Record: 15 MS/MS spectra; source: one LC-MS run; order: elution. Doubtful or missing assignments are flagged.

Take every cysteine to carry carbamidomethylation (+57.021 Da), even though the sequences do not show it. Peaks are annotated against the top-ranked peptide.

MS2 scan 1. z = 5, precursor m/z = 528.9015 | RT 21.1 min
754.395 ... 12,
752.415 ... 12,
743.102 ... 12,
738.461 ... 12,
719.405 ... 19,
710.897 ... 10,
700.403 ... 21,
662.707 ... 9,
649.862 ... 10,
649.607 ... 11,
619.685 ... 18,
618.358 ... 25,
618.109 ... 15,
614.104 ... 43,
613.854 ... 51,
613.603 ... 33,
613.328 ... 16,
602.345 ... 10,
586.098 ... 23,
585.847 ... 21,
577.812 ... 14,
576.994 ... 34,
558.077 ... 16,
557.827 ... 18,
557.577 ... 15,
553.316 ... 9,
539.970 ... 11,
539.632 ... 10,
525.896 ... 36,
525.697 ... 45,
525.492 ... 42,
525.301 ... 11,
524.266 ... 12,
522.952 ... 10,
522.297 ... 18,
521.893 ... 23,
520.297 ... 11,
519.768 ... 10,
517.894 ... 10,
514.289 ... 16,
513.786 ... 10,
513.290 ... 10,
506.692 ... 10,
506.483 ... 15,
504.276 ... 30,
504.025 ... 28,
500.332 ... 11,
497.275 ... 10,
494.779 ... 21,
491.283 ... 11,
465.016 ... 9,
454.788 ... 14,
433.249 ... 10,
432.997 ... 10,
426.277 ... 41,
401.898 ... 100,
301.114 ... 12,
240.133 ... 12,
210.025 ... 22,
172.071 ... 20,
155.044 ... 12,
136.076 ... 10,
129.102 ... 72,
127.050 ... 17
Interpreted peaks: 155.044 b2-17 | 172.071 b2 | 301.114 b3 | 401.898 y10^3 | 494.779 y8^2 | 525.301 prec-18^5 | 525.492 prec-17^5 | 525.697 prec-17^5 isotope | 525.896 prec-17^5 2nd isotope | 576.994 y15^3 | 602.345 y10^2 | 613.328 int PKGKDS | 662.707 y17^3 | 700.403 y18^3 | 710.897 b13-17^2 | 719.405 b13^2 | 743.102 y19^3 | 752.415 y13^2
Match: GNEIKLEKPKGKDSKKERDARTL
P(correct): 90%
Matched intensity: 35%
Cleavages seen: 9 of 22
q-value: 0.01

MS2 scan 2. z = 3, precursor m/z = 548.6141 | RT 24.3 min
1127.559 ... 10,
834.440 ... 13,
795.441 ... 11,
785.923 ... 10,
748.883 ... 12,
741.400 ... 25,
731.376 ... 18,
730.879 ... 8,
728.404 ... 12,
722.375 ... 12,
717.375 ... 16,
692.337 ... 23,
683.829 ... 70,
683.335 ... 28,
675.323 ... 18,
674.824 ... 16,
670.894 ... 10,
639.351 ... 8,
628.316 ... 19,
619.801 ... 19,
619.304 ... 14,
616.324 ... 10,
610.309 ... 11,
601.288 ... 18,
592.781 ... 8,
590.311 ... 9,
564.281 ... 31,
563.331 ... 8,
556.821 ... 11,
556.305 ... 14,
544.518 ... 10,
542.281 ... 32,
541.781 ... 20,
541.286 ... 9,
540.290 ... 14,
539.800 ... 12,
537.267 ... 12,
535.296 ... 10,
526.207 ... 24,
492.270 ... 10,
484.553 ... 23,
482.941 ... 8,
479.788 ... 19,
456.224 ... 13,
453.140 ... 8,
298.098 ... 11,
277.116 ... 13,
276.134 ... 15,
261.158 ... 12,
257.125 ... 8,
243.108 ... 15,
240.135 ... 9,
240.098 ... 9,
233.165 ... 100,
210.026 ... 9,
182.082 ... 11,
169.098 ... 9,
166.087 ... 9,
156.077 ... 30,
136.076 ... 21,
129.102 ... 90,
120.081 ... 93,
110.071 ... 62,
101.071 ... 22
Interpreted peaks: 101.071 imm. Q | 110.071 imm. H | 120.081 imm. F | 166.087 y1 | 233.165 a2 | 243.108 int QGG | 257.125 int QQ | 261.158 b2 | 276.134 y2-18 | 277.116 y2-17 | 564.281 y11^2 | 616.324 y5 | 619.304 y12-18^2 | 619.801 y12-17^2 | 628.316 y12^2 | 683.335 y13-18^2 | 683.829 y13-17^2 | 692.337 y13^2 | 730.879 b14-18^2 | 731.376 b14-17^2 | 748.883 y14^2 | 1127.559 y11
Match: FIQQGGGPDKKGHQF
P(correct): 90%
Matched intensity: 48%
Cleavages seen: 6 of 14
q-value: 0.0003

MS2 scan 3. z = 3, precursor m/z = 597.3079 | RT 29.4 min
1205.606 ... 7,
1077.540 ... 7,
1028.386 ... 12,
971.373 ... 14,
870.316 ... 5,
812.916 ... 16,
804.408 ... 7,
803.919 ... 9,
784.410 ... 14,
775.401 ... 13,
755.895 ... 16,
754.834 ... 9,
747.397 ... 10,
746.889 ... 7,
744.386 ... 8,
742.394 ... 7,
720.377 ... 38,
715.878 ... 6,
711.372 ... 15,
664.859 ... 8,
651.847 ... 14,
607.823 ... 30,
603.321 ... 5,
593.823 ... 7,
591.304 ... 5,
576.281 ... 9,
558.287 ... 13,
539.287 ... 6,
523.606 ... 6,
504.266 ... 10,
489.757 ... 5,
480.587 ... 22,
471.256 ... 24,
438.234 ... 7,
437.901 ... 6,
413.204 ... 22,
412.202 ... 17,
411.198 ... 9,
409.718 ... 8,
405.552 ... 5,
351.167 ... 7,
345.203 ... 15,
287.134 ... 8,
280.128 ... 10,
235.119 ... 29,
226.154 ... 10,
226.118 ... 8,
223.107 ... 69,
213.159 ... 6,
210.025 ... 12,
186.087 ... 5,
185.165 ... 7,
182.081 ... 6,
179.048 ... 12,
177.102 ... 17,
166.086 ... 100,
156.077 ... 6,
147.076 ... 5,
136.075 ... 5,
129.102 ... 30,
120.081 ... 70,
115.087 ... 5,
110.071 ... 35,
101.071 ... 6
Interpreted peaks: 101.071 imm. Q | 110.071 imm. H | 120.081 imm. F | 166.086 y1 | 186.087 int AGG | 223.107 y2 | 226.118 int PQ | 226.154 int PK | 235.119 b2 | 280.128 y3 | 345.203 b3-18 | 351.167 y4 | 411.198 int PQAGG | 558.287 b9^2 | 576.281 y6 | 591.304 prec-18^3 | 607.823 b10^2 | 711.372 b12-18^2 | 720.377 b12^2 | 746.889 b13-18^2 | 747.397 b13-18^2 isotope | 755.895 b13^2 | 775.401 b14-18^2 | 784.410 b14^2 | 803.919 b15-18^2 | 804.408 b15-17^2 | 812.916 b15^2
Match: HPKPQQQRDVPQAGGF
P(correct): 90%
Matched intensity: 61%
Cleavages seen: 7 of 15
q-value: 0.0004

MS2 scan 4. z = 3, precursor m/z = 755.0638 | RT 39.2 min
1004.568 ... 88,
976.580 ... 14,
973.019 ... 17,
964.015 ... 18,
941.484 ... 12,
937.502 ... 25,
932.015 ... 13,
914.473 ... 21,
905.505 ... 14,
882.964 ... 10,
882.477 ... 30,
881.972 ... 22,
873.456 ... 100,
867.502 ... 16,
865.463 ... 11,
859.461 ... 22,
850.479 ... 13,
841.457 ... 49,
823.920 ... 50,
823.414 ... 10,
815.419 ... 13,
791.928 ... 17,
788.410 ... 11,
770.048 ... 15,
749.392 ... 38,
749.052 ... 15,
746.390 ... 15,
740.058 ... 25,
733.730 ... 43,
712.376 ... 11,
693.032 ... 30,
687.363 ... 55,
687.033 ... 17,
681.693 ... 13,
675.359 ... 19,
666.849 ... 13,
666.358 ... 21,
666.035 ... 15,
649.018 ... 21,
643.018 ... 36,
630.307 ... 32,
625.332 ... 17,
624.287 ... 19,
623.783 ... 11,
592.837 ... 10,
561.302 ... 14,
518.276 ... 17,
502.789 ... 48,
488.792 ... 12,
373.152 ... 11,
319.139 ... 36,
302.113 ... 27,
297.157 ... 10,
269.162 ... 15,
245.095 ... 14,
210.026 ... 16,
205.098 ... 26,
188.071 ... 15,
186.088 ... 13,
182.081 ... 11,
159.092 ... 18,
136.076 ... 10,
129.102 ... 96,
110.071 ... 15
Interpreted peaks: 110.071 imm. H | 159.092 imm. W | 186.088 int AN | 205.098 y1 | 245.095 int PM(ox) | 302.113 y2-17 | 319.139 y2 | 373.152 y3-17 | 502.789 b9^2 | 518.276 y4 | 630.307 y11^2 | 666.358 b12-18^2 | 666.849 b12-17^2 | 675.359 b12^2 | 712.376 y18^3 | 733.730 prec-64^3 | 749.052 prec-18^3 | 749.392 prec-17^3 | 788.410 b14^2 | 815.419 b15-17^2 | 823.920 b15^2 | 850.479 b8-17 | 867.502 b8 | 873.456 b16^2 | 914.473 y8 | 937.502 b17^2 | 964.015 b18-18^2 | 973.019 b18^2 | 976.580 a9 | 1004.568 b9
Match: GAIVRQKNHPM(ox)TPEAVKANW
P(correct): 90%
Matched intensity: 53%
Cleavages seen: 10 of 19
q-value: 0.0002

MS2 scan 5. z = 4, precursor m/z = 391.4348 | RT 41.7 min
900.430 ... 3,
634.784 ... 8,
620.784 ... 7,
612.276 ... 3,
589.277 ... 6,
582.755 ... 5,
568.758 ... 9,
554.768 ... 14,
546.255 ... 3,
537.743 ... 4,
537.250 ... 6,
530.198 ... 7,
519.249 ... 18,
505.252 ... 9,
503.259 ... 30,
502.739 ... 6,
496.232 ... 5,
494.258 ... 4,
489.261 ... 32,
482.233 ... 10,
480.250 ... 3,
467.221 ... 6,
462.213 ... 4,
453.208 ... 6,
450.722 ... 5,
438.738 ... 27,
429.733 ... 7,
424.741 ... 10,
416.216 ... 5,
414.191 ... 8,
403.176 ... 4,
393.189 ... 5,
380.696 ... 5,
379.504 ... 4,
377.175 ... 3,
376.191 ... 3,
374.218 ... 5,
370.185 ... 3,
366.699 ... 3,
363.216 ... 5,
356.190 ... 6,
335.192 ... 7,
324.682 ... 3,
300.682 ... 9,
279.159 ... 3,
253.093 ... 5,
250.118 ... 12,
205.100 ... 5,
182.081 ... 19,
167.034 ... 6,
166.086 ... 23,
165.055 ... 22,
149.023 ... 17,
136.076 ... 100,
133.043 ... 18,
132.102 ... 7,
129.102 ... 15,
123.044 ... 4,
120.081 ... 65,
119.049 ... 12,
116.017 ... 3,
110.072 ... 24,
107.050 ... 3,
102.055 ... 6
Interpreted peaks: 110.072 imm. H | 133.043 imm. C(cam) | 136.076 imm. Y | 182.081 y1 | 250.118 a2 | 370.185 b9^3 | 450.722 b7^2 | 519.249 b8^2 | 530.198 b4 | 546.255 b9-17^2 | 554.768 b9^2 | 634.784 b10^2 | 900.430 b7
Match: NYHDTRIHACLY
P(correct): 99%
Matched intensity: 33%
Cleavages seen: 6 of 11
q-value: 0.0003

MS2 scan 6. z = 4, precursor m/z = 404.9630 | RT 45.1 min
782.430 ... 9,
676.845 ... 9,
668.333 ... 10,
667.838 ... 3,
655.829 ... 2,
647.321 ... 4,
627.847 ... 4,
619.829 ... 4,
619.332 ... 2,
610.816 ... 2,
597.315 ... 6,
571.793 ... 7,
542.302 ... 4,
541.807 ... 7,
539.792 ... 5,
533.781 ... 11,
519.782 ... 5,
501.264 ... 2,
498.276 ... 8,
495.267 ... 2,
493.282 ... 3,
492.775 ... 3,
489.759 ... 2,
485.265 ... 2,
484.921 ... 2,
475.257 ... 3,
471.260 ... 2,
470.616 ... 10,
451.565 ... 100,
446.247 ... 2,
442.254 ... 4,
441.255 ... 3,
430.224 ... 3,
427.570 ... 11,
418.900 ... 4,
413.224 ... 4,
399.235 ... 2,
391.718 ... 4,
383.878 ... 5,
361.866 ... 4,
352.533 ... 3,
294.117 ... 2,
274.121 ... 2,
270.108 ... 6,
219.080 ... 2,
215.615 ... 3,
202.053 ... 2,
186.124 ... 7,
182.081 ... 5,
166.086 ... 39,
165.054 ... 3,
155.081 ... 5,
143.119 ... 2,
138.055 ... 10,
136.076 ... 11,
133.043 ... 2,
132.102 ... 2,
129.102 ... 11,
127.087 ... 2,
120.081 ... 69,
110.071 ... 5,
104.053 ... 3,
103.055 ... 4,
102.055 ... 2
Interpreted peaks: 102.055 imm. E | 120.081 imm. F | 127.087 int PG-28 | 136.076 imm. Y | 155.081 int PG | 166.086 y1 | 270.108 int PGD | 361.866 b9^3 | 413.224 b11^3 | 451.565 b12^3 | 533.781 b9-17^2 | 610.816 b11-17^2 | 619.332 b11^2 | 667.838 b12-18^2 | 668.333 b12-17^2 | 676.845 b12^2
Match: RRPPGREAYPGDVF
P(correct): 80%
Competing matches: something else 20%

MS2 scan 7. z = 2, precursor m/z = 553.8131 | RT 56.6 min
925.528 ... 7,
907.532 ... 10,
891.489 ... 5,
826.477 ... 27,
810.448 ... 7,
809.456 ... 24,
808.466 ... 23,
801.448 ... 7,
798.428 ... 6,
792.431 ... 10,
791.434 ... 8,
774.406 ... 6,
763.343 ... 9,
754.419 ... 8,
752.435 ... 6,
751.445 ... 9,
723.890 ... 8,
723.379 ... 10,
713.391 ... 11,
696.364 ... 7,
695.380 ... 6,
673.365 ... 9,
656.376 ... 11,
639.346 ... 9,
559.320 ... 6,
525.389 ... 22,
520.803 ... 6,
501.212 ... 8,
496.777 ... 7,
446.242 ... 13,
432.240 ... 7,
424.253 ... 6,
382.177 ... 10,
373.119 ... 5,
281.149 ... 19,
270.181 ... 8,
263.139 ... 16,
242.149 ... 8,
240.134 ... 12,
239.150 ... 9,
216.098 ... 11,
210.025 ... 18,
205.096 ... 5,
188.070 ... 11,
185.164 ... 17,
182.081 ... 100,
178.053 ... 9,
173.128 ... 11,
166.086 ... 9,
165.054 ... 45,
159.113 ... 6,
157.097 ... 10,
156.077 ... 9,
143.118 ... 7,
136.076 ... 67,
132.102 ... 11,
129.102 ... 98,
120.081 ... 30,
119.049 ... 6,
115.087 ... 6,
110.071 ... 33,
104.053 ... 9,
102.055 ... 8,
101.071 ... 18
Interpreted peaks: 101.071 a1 | 136.076 imm. Y | 182.081 y1 | 239.150 b2-18 | 240.134 b2-17 | 263.139 y2-18 | 270.181 int LGV | 281.149 y2 | 424.253 b4-17 | 639.346 b6-17 | 656.376 b6 | 751.445 b7-18 | 752.435 b7-17 | 808.466 b8-18 | 809.456 b8-17 | 826.477 b8 | 907.532 b9-18
Match: QKLASQLGVY
P(correct): 90%
Matched intensity: 39%
Cleavages seen: 3 of 9
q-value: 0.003

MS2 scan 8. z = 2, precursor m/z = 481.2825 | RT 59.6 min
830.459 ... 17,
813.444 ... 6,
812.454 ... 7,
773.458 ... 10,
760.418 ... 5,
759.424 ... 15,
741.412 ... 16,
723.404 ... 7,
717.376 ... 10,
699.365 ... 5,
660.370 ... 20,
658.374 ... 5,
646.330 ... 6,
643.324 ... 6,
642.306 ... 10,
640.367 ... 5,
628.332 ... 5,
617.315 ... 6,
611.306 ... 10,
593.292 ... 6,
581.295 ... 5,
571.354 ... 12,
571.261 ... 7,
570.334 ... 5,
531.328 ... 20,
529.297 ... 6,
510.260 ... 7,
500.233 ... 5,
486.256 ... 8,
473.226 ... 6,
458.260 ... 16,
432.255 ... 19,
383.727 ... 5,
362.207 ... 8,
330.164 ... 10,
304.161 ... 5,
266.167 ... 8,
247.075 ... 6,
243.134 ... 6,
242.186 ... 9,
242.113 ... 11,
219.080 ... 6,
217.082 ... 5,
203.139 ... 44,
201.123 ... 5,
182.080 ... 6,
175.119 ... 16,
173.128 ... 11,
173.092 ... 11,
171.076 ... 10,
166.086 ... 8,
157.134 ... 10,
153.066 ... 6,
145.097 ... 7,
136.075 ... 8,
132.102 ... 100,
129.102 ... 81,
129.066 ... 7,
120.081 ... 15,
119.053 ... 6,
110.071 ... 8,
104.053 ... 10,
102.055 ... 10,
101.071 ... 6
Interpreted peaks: 132.102 y1 | 203.139 y2 | 242.186 b2 | 330.164 int TDI | 458.260 b4 | 640.367 b6-18 | 658.374 b6 | 741.412 b7-18 | 759.424 b7 | 812.454 b8-18 | 830.459 b8
Match: LKTDISTAL
P(correct): 99%
Matched intensity: 32%
Cleavages seen: 5 of 8
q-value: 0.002

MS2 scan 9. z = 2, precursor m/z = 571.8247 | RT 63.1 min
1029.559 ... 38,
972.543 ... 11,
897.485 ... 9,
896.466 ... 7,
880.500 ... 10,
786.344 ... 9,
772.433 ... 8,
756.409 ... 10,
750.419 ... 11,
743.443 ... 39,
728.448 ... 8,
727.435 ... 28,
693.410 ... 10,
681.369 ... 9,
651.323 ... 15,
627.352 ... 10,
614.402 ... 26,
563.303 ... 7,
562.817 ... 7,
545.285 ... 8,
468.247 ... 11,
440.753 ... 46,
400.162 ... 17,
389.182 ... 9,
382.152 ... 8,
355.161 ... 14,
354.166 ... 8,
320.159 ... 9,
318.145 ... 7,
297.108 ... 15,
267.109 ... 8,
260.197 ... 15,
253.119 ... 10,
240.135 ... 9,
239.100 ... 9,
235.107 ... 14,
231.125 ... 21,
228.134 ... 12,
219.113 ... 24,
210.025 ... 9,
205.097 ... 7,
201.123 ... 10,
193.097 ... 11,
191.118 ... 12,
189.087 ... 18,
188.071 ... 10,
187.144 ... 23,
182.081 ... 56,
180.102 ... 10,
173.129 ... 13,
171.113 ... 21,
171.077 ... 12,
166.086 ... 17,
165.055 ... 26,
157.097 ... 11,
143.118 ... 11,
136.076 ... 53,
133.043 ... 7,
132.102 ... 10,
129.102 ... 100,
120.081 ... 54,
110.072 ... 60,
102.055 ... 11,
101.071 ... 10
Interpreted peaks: 101.071 imm. Q | 102.055 imm. E | 132.102 y1 | 143.118 a2 | 171.113 b2 | 228.134 b3 | 260.197 y2 | 562.817 prec-18^2 | 727.435 y6 | 972.543 y9 | 1029.559 y10
Match: IGGSTPEQIKL
P(correct): 90%
Matched intensity: 15%
Cleavages seen: 6 of 10
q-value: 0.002

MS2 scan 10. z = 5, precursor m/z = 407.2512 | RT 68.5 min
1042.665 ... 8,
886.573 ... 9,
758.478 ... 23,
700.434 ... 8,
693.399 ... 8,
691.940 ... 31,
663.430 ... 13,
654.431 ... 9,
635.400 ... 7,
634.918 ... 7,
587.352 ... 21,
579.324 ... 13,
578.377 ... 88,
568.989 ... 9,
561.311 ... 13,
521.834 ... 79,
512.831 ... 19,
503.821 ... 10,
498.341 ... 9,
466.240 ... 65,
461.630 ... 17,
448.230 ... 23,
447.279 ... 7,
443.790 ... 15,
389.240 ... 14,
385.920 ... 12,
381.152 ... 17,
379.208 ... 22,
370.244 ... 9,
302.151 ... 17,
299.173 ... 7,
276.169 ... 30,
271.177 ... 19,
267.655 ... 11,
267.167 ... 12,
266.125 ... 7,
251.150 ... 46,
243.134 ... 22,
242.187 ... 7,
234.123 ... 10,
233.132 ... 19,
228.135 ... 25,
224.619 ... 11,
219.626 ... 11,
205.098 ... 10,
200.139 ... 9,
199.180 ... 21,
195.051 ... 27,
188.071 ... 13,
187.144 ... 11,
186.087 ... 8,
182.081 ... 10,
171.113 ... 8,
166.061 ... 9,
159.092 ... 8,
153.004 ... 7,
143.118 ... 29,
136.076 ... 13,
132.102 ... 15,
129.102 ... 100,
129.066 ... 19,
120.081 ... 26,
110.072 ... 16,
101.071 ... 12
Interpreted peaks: 101.071 imm. Q | 110.072 imm. H | 129.066 int AG | 132.102 y1 | 143.118 int GI-28 | 171.113 int GI | 186.087 int AGG | 200.139 int AK | 224.619 b4-18^2 | 228.135 int GGI | 242.187 int KI | 243.134 y2-18 | 251.150 b2 | 266.125 int HQ | 299.173 int LAGG | 370.244 int GAKI | 379.208 b3 | 385.920 y11^3 | 389.240 y3 | 443.790 y8^2 | 448.230 b4-18 | 461.630 y14^3 | 466.240 b4 | 512.831 y10-18^2 | 521.834 y10^2 | 561.311 b5-18 | 578.377 y11^2 | 579.324 b5 | 634.918 y12^2 | 654.431 y13-18^2 | 663.430 y13^2 | 691.940 y14^2 | 693.399 b15-17^2 | 758.478 y7 | 886.573 y8 | 1042.665 y10
Match: IHQSLAGGIIGVKGAKIKEL
P(correct): 99%
Matched intensity: 61%
Cleavages seen: 13 of 19
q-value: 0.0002

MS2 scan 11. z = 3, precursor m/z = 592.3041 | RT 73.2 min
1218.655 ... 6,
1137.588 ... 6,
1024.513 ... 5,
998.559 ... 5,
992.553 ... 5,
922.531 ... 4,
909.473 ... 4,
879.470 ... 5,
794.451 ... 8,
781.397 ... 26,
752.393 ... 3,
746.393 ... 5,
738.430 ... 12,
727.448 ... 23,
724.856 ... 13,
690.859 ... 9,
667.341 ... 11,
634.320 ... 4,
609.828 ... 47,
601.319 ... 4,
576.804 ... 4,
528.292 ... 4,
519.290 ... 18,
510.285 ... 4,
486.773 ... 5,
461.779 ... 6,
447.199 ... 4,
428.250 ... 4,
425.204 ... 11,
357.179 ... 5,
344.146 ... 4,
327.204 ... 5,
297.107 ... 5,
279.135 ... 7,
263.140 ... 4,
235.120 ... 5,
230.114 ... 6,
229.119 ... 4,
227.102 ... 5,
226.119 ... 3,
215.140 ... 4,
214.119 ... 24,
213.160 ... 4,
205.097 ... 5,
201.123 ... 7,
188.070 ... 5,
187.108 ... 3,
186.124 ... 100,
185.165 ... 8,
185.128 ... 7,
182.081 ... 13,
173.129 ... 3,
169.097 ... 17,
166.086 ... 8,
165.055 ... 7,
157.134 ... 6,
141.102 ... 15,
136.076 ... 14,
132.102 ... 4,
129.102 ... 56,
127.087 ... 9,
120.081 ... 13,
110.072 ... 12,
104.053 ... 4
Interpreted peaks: 136.076 imm. Y | 182.081 y1 | 185.165 int VL-28 | 186.124 a2 | 201.123 int LD-28 | 213.160 int VL | 214.119 b2 | 227.102 int PE | 229.119 int LD | 297.107 y2 | 327.204 b3 | 344.146 int LDD | 425.204 y3 | 601.319 y10-17^2 | 609.828 y10^2 | 667.341 y11^2 | 724.856 y12^2 | 781.397 y13^2 | 879.470 y7 | 992.553 y8 | 1218.655 y10
Match: NVLDDPELRQGIKDY
P(correct): 99%
Matched intensity: 48%
Cleavages seen: 9 of 14
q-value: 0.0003

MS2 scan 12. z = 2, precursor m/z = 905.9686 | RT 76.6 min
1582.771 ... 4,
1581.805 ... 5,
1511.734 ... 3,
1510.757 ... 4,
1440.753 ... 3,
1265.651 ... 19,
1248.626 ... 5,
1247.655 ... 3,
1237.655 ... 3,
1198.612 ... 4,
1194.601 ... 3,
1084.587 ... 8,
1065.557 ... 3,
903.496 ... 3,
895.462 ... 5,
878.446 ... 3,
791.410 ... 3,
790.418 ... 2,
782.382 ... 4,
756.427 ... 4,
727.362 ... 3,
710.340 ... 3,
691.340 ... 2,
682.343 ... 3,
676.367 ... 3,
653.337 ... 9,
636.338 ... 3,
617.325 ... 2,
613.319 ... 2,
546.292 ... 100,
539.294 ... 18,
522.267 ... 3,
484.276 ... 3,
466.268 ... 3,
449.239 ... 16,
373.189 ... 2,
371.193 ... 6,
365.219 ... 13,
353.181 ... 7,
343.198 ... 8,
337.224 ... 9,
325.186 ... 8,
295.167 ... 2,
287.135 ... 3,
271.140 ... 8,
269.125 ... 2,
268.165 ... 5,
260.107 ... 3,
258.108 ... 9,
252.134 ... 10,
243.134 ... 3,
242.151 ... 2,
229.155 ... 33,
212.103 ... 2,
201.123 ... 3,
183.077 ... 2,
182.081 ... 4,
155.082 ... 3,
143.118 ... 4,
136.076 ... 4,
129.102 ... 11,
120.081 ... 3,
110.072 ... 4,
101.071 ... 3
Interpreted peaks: 101.071 imm. Q | 136.076 imm. Y | 155.082 int PG | 182.081 y1 | 183.077 b2-18 | 212.103 int NP | 242.151 int AGI | 243.134 int LE | 252.134 int PPG | 258.108 b3 | 268.165 int PGL | 295.167 y2 | 343.198 a4 | 353.181 b4-18 | 365.219 int PPGL | 371.193 b4 | 449.239 y4 | 466.268 b5-18 | 484.276 b5 | 539.294 int PKNQA | 546.292 y5 | 613.319 b6 | 617.325 y6 | 710.340 b7-17 | 727.362 b7 | 1084.587 y10 | 1194.601 b11 | 1198.612 y11 | 1237.655 a12 | 1248.626 b12-17 | 1265.651 b12 | 1440.753 y13
Match: EAGILENPKNQAPPGLY
P(correct): 99%
Matched intensity: 63%
Cleavages seen: 10 of 16
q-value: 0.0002

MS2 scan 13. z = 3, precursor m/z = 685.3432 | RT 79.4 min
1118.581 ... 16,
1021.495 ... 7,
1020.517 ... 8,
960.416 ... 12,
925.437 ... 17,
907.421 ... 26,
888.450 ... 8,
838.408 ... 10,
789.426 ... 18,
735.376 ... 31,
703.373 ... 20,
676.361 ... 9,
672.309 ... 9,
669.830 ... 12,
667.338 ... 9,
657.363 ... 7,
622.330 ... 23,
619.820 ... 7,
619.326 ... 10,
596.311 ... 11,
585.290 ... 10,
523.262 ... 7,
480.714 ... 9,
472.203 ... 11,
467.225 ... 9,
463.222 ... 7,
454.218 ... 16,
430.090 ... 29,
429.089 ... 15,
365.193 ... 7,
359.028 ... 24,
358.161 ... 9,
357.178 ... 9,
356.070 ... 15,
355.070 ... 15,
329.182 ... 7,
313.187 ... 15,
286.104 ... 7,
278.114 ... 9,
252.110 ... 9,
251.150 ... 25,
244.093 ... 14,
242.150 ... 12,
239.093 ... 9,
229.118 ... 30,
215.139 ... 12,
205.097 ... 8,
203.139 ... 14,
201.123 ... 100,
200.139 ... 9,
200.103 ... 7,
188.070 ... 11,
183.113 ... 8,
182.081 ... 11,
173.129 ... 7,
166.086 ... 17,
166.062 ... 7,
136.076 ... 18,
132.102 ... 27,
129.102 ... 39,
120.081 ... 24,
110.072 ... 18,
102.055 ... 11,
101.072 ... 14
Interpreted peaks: 101.072 imm. Q | 102.055 imm. E | 110.072 imm. H | 132.102 y1 | 201.123 a2 | 215.139 y2-64 | 229.118 b2 | 357.178 int LEN | 358.161 b3 | 472.203 b4 | 585.290 b5 | 672.309 y6 | 703.373 y14-64^2 | 735.376 y14^2 | 888.450 b17^2
Match: DLENLPASKDSIVHQAGM(ox)L
P(correct): 90%
Matched intensity: 33%
Cleavages seen: 7 of 18
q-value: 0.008
Likely interfering peptide: NHLSAVSESIQAL, charge 2, m/z 684.86; its peaks: 203.139 y2 | 252.110 b2 | 365.193 b3 | 523.262 b5 | 622.330 b6 | 838.408 b8 | 925.437 b9

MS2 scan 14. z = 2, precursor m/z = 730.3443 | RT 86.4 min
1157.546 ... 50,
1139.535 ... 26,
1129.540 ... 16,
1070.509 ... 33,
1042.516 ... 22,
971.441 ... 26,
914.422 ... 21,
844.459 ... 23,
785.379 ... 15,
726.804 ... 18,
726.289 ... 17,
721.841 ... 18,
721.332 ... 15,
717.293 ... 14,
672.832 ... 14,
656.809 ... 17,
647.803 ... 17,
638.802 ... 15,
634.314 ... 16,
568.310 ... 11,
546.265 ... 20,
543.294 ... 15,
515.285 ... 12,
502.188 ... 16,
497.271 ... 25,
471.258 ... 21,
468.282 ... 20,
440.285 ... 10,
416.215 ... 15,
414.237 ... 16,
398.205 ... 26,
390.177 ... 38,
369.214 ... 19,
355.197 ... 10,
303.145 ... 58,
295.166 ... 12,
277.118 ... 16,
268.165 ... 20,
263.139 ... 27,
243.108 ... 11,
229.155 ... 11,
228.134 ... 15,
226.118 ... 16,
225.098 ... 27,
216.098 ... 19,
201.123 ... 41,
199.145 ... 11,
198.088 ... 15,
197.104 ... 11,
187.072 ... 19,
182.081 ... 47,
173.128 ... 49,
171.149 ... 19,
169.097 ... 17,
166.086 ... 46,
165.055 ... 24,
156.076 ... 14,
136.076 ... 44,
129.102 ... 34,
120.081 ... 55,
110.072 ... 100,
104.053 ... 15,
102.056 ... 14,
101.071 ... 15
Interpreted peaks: 102.056 imm. E | 110.072 imm. H | 120.081 imm. F | 166.086 y1 | 303.145 y2 | 390.177 y3 | 502.188 b4 | 546.265 y5 | 638.802 b12-18^2 | 647.803 b12^2 | 672.832 y12^2 | 721.332 prec-18^2 | 785.379 b7 | 914.422 b8 | 971.441 b9 | 1042.516 a10 | 1070.509 b10 | 1139.535 b11-18 | 1157.546 b11
Match: DRDDVALEGVSHF
P(correct): 99%
Matched intensity: 40%
Cleavages seen: 8 of 12
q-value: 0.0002

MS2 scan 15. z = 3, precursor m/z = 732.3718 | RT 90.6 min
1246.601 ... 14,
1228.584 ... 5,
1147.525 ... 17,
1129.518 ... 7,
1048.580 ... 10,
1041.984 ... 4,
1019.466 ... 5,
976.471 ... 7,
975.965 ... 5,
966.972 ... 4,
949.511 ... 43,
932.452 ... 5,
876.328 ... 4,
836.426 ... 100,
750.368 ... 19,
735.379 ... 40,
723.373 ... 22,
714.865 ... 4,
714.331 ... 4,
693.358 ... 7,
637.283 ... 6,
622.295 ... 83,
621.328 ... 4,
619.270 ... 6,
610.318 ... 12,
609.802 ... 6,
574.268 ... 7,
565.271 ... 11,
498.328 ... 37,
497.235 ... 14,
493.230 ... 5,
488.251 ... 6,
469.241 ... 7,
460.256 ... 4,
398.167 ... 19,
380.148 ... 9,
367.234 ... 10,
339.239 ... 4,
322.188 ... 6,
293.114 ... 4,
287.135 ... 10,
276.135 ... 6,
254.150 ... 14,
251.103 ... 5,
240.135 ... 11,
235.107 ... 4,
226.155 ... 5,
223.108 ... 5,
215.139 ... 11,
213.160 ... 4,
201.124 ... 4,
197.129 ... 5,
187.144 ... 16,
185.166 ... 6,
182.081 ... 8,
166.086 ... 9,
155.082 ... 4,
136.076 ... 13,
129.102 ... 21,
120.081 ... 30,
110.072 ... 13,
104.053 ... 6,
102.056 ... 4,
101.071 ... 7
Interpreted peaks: 101.071 imm. Q | 102.056 a1 | 120.081 imm. F | 136.076 imm. Y | 166.086 y1 | 185.166 int VI-28 | 187.144 int IT-28 | 197.129 int IT-18 | 213.160 int VI | 215.139 int IT | 223.108 int SY-28 | 240.135 b2-18 | 251.103 int SY | 293.114 int YE | 322.188 y2 | 380.148 int SYE | 398.167 int PDGQ | 493.230 int SYEL | 497.235 int PDGQV | 565.271 y4 | 574.268 b10^2 | 610.318 int PDGQVI | 619.270 b5-18 | 622.295 y5 | 637.283 b5 | 714.865 y13-17^2 | 723.373 y13^2 | 735.379 y6 | 750.368 b6 | 836.426 y7 | 949.511 y8 | 1019.466 b9 | 1048.580 y9 | 1129.518 b10-18 | 1147.525 b10 | 1228.584 b11-18 | 1246.601 b11
Match: EKSYELPDGQVITIGNERF
P(correct): 99%
Matched intensity: 73%
Cleavages seen: 11 of 18
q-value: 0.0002

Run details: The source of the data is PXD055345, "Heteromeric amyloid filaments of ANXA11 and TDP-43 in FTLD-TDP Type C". The sample originates from Homo sapiens. Proteins were digested with chymotrypsin. Instrument: Q Exactive Plus, HCD.